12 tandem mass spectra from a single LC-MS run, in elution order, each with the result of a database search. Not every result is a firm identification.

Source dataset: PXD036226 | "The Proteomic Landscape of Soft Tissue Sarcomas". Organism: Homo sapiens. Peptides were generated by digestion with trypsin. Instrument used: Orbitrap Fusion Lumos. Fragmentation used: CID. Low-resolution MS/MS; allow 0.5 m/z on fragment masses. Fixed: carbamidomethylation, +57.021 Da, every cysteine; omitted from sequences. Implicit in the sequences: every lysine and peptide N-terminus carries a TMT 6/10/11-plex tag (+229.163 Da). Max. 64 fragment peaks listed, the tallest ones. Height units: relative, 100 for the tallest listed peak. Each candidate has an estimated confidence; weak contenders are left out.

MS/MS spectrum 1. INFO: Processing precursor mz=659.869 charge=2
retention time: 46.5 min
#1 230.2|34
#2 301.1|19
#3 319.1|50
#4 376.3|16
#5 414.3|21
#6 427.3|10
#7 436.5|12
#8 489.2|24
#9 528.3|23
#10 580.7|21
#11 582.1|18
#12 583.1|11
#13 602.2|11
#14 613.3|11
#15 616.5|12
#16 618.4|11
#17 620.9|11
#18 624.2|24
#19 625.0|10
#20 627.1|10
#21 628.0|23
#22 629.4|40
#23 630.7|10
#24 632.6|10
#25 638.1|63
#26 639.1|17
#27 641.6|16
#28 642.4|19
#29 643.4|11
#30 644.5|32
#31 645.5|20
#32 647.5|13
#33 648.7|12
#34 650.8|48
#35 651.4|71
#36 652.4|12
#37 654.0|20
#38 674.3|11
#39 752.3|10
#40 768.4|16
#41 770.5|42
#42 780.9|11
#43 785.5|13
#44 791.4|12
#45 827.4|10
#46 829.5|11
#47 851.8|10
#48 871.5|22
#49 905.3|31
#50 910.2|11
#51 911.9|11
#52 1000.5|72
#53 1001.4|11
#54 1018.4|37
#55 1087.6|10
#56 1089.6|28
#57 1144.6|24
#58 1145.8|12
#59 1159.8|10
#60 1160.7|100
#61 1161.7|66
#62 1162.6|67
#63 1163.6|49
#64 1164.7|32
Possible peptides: {"ALNEITESGR": "99%"}
Neutral mass: 1317.723 Da
Matched peaks: b7 (1000.5), y3 (319.1), p-H2O^2+ (650.8), b5 (770.5), y9 (1018.4), y8 (905.3), b9 (1144.6), b3 (528.3), b6 (871.5), b2 (414.3), b1 or y3-H2O (301.1), y7 (791.4), b9 isotope (1145.8), b8 (1087.6)

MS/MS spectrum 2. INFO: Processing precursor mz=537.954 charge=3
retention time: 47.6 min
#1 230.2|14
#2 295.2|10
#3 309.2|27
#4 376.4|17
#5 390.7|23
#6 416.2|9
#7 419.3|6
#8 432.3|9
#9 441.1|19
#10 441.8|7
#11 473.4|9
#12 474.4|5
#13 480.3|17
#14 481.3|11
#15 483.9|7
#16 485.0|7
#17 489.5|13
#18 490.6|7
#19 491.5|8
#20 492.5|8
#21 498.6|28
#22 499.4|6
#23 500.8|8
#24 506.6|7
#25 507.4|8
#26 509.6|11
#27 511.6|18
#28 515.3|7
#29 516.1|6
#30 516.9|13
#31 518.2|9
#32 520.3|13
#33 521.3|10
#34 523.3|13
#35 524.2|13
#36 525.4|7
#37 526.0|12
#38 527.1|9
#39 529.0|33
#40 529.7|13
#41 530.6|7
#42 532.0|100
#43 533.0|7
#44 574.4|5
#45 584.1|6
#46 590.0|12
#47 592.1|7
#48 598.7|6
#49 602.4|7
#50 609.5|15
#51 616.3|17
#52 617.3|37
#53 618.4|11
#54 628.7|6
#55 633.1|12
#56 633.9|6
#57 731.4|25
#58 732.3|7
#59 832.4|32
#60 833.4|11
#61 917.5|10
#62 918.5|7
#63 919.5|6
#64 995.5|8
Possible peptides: {"SYHYTDSLLQR": "99%"}
Neutral mass: 1610.840 Da
Matched peaks: p-H2O^3+ (532.0), b3 (617.3), y7 (832.4), b6^2+ or y8^2+ (498.6), y6 (731.4), b4^2+ (390.7), b5^2+ (441.1), b2 (480.3), y5 (616.3), b8-H2O^2+ (590.0), y7 isotope (833.4), b3 isotope (618.4), y3 (416.2), b5-H2O^2+ (432.3), y8 (995.5), y6 isotope (732.3), b8^2+ (598.7)

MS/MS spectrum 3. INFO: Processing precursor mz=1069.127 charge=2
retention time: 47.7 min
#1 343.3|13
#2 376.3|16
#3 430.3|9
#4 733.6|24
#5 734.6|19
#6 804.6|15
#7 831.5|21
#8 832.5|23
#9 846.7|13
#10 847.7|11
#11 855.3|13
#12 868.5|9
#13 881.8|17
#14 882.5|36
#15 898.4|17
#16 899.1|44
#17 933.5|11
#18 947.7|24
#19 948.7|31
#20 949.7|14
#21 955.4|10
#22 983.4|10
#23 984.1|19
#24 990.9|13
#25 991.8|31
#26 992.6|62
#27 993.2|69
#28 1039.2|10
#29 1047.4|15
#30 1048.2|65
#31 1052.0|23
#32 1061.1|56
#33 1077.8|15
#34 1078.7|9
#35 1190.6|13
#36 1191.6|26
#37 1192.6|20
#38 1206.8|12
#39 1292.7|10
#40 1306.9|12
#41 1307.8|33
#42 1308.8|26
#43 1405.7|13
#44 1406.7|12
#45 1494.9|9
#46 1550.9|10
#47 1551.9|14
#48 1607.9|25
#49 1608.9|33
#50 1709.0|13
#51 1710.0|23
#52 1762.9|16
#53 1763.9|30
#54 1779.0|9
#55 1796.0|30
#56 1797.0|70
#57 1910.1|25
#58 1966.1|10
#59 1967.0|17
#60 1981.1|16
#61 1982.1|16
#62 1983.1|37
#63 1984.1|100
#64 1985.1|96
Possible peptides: {"ISTGGGETEETLKK": "90%"}
Neutral mass: 2136.239 Da
Matched peaks: y4 (947.7), y2 (733.6), b7 (831.5), b13^2+ (881.8), y13^2+ (898.4), y1 (376.3), b10 (1190.6), b1 (343.3), y3 (846.7), y7 (1306.9), b2 (430.3)

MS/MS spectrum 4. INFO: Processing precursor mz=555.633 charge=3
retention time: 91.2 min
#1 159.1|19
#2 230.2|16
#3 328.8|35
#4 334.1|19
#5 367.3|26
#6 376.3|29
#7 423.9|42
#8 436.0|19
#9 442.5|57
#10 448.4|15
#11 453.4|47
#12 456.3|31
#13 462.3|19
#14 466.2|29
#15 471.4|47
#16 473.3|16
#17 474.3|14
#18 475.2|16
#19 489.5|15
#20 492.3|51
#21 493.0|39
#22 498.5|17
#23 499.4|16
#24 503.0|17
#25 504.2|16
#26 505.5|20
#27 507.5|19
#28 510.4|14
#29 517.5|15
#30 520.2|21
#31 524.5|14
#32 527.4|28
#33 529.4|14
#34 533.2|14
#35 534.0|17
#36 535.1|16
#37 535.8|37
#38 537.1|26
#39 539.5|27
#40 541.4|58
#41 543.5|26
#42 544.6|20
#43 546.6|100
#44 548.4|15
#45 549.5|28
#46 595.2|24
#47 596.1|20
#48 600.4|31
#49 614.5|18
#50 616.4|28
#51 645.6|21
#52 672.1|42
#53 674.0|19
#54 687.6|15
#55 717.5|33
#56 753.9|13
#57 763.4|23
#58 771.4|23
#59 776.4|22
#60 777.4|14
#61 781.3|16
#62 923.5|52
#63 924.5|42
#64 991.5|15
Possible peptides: {"EALIDLGEEFSGR": "90%"}
Neutral mass: 1663.877 Da
Matched peaks: b7^2+ (471.4), b8^2+ (535.8), b11^2+ (717.5), b9^2+ (600.4), y4 (466.2), b3 (543.5), y5 (595.2), b5 (771.4), y9^2+ (505.5), b10^2+ (674.0), y7 (781.3)

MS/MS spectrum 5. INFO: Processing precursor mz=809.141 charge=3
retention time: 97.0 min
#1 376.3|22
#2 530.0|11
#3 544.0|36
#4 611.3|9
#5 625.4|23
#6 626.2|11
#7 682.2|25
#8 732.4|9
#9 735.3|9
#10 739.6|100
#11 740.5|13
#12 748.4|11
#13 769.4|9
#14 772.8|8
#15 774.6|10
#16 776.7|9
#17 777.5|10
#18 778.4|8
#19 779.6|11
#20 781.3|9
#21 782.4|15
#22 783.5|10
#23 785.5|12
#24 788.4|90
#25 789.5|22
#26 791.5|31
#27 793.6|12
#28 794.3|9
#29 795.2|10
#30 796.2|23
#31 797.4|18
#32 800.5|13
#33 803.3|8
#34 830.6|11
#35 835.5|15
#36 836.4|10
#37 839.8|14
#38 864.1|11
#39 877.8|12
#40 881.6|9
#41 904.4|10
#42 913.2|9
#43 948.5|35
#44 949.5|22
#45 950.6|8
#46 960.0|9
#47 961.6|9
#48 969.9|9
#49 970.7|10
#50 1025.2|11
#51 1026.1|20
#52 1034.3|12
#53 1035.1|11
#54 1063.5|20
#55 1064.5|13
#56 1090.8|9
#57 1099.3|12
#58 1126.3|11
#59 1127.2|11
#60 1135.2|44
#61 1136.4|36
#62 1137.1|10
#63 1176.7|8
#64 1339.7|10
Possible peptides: {"GLKSLEYLDLSFNQIAR": "99%"}
Neutral mass: 2424.401 Da
Matched peaks: b9^2+ (739.6), b6^2+ (544.0), y8 (948.5), y13^2+ (791.5), b8^2+ (682.2), b7^2+ (625.4), b10^2+ (796.2), y8 isotope (949.5), y9 (1063.5), y7 (835.5), b11^2+ (839.8), y9 isotope (1064.5), b14^2+ (1034.3), b14-H2O^2+ (1025.2), b11-H2O^2+ (830.6), b16^2+ (1126.3), y6 (748.4), y11 (1339.7), y7 isotope (836.4), y12^2+ (735.3), b15^2+ (1090.8), b12^2+ (913.2), y10 (1176.7), p-H2O^3+ (803.3)

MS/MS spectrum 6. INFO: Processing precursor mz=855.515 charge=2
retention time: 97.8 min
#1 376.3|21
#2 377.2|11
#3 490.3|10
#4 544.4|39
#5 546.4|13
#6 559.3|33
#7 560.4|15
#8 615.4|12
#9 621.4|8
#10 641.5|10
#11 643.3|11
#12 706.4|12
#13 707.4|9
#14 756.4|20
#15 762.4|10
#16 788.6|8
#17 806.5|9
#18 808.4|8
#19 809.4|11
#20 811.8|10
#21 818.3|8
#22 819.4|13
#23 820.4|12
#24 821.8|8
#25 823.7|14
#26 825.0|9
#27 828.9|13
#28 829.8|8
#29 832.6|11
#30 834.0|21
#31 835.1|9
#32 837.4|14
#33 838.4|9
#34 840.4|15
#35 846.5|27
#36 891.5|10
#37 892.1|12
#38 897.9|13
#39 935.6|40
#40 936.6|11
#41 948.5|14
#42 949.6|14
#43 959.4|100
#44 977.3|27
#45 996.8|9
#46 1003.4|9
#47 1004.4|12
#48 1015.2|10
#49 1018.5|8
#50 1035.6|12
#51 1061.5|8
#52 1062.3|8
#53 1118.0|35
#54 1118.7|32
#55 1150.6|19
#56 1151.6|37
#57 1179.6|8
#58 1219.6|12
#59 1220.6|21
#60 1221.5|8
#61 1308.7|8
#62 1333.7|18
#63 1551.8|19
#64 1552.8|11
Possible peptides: {"TYVESILEGIK": "75%", "M(ox)IDSGDKLK": "10%"}
The fragments do not clearly separate these candidates.
Neutral mass: 1709.015 Da
Matched peaks under the best match: y8 (1118.0), y8^2+ (559.3), p-H2O^2+ (846.5), y1 (376.3), y3 (546.4), b7 (1035.6), b5 (809.4), y5 (788.6), b7-NH3 (1018.5)

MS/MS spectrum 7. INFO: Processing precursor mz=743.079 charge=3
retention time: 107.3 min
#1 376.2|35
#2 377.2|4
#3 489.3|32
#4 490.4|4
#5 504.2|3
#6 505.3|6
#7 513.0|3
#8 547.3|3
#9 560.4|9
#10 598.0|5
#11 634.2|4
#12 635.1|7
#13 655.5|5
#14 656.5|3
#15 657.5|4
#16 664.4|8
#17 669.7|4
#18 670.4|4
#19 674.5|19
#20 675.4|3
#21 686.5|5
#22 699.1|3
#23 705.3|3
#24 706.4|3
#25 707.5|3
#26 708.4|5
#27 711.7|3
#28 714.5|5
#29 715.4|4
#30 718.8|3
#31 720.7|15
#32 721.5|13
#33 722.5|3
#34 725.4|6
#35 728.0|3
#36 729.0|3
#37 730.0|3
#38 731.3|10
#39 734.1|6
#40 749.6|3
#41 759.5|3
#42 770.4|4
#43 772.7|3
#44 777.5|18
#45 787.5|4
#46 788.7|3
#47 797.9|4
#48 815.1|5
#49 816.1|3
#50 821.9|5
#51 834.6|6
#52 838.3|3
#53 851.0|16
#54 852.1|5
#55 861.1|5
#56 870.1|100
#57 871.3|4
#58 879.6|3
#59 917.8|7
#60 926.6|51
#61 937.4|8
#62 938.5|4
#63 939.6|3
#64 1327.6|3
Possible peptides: {"VDFNTMSSTDLLNALK": "99%"}
Neutral mass: 2226.215 Da
Matched peaks: b14^2+ (870.1), b15^2+ (926.6), y1 (376.2), y2 (489.3), y4 (674.5), b12^2+ (777.5), b11^2+ (720.7), y3 (560.4), b6 (937.4), b10^2+ (664.4), y5 (787.5), y2 isotope (490.4), b6 isotope (938.5), y1 isotope (377.2), y4 isotope (675.4), b4 (705.3), b10 (1327.6)

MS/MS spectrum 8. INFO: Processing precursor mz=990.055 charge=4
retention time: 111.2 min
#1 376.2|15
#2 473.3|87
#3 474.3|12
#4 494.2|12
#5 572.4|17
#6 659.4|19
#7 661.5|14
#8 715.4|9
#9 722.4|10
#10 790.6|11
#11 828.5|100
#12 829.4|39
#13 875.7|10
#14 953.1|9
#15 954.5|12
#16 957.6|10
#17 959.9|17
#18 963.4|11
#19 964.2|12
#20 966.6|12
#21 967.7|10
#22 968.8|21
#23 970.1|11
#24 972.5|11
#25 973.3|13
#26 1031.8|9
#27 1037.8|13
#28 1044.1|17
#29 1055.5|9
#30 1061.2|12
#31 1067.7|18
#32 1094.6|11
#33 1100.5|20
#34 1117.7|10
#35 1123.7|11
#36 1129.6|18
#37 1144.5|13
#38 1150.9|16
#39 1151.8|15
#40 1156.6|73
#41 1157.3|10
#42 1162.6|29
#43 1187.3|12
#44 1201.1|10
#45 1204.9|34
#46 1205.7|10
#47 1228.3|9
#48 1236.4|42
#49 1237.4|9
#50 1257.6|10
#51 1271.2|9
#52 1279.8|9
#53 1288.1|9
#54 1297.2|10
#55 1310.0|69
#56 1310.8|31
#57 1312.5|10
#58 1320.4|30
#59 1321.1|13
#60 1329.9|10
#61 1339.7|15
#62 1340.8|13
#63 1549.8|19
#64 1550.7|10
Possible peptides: {"GGEELLPPESTPIPANLSQNLEAAAATQVAVSVPK": "90%"}
Neutral mass: 3956.191 Da
Matched peaks: b6 (828.5), y2 (473.3), y21^2+ (1156.6), y24^2+ (1310.0), y22^2+ (1204.9), b13 (1549.8), y4 (659.4), y3 (572.4), b11 (1339.7), y1 (376.2), b11 isotope (1340.8), b17^2+ (973.3), y2 isotope (474.3), b24^2+ (1329.9), b13 isotope (1550.7), b5 (715.4)

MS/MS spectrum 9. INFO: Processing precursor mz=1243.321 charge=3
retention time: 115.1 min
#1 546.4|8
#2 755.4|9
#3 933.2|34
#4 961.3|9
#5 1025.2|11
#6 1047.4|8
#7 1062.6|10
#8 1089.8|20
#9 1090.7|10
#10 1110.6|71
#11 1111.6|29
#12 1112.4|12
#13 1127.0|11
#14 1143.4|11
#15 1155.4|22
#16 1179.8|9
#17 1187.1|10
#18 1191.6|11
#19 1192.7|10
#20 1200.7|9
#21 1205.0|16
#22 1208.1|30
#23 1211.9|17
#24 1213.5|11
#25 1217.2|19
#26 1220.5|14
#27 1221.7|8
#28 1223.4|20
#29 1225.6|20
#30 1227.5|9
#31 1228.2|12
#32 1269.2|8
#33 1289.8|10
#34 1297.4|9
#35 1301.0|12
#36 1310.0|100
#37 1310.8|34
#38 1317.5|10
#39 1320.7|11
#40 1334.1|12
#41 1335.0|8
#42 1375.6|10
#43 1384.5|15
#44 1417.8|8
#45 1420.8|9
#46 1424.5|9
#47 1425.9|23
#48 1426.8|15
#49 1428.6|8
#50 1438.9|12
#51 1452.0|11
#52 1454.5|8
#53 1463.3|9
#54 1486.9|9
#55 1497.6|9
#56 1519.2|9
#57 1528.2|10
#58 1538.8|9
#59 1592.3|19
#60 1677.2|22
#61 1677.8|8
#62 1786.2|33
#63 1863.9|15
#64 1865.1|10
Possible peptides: {"FFEEVNDPAKNDALEMVEETTWQGLK": "99%"}
Neutral mass: 3726.941 Da
Matched peaks: y19^2+ (1310.0), b7 (1110.6), b7 isotope (1111.6), b21-H2O^2+ (1425.9), b25^2+ (1677.2), b16^2+ (1155.4), y17^2+ (1225.6), b15^2+ (1089.8), b23^2+ (1592.3), b17^2+ (1205.0), y14 (1863.9), b20^2+ (1384.5), b19^2+ (1334.1), y8 (1191.6), y9 (1320.7), b14^2+ (1025.2), y8 isotope (1192.7), b22^2+ (1528.2), y7 (1062.6), y6 (961.3), y21^2+ (1424.5), b18^2+ (1269.2), y3 (546.4), y16^2+ (1047.4)

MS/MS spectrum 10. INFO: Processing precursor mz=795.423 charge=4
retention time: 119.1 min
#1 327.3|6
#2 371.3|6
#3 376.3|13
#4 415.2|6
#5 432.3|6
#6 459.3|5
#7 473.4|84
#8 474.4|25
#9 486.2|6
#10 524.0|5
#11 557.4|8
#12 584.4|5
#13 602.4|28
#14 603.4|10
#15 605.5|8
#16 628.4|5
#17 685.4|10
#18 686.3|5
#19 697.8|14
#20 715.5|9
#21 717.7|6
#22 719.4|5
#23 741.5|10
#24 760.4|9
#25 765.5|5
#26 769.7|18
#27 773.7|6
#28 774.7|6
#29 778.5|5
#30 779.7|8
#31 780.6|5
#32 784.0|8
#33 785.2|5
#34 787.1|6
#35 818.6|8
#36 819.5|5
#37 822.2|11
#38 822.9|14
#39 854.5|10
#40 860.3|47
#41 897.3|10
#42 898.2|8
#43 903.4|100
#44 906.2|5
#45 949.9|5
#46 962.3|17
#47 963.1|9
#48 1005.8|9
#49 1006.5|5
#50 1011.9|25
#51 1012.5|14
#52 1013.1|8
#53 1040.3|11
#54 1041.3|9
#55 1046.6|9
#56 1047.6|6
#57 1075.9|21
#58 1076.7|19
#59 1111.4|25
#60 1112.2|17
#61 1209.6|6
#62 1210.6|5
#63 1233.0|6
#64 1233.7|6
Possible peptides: {"CESLVDIYSQLQQEVGAAGGELEPK": "90%"}
Neutral mass: 3177.663 Da
Matched peaks: y2 (473.4), y3 (602.4), b15^2+ (1011.9), b18^2+ (1111.4), y2 isotope (474.4), b17^2+ (1075.9), b14^2+ (962.3), y1 (376.3), b16^2+ (1040.3), y3 isotope (603.4), y4 (715.5), b7 (1046.6), b5 (818.6), b7 isotope (1047.6), b8 (1209.6), b8 isotope (1210.6), b4 (719.4), y3-H2O (584.4)

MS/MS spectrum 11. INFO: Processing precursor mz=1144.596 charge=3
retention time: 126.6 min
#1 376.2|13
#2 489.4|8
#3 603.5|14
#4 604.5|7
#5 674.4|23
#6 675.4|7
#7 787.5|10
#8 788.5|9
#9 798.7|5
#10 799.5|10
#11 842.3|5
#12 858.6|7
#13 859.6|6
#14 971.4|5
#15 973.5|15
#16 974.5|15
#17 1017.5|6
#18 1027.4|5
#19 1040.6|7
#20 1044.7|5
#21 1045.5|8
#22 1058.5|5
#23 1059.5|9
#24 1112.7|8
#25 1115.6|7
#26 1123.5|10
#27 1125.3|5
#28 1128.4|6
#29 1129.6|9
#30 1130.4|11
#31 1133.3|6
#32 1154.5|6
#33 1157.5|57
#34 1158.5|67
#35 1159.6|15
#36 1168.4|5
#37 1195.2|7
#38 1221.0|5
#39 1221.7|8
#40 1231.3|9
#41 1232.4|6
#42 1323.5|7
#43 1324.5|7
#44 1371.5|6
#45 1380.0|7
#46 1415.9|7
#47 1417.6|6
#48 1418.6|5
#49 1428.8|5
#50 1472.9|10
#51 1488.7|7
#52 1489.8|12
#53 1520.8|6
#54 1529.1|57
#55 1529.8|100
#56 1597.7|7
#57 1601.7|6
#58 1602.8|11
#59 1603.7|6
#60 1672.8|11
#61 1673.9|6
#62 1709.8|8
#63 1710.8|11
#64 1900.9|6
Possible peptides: {"EPVGDDESVPENVLSFDDLTADALANLK": "99%"}
Neutral mass: 3430.766 Da
Matched peaks: b9 (1157.5), b27^2+ (1529.1), y4 (674.4), y7 (973.5), y3 (603.5), y1 (376.2), y5 (787.5), y21^2+ (1231.3), y2 (489.4), b14 (1709.8), b24^2+ (1380.0), y6 (858.6), y4 isotope (675.4), y3 isotope (604.5), b7 (971.4), b6 (842.3), y8 (1044.7), b8 (1058.5), b21-H2O^2+ (1221.0)

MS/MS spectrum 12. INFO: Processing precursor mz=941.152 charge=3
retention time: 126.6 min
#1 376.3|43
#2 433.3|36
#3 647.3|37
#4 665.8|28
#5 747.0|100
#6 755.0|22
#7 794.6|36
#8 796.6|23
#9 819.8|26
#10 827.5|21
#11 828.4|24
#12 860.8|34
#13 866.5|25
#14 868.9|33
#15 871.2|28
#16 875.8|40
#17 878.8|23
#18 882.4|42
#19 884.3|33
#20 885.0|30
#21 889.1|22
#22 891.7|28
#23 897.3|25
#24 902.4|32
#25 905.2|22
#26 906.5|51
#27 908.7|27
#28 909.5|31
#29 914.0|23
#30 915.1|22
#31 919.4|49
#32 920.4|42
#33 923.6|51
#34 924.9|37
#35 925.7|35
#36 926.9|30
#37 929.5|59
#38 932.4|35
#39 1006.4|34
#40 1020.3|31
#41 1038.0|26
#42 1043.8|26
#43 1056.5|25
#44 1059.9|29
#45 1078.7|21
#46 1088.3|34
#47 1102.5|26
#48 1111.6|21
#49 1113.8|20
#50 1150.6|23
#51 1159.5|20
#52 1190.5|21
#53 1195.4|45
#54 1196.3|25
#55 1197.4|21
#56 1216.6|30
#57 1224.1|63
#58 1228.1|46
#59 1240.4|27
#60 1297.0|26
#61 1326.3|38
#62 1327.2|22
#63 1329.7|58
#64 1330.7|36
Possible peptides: {"IPDWCSLNNPPLEMMFDVGK": "90%"}
Neutral mass: 2820.434 Da
Matched peaks: y11^2+ (747.0), b9 (1329.7), b18^2+ (1195.4), y1 (376.3), y4 (647.3), y2 (433.3), b9 isotope (1330.7), y5 (794.6), b16^2+ (1088.3), y13^2+ (860.8), y19^2+ (1240.4), y7 (1056.5)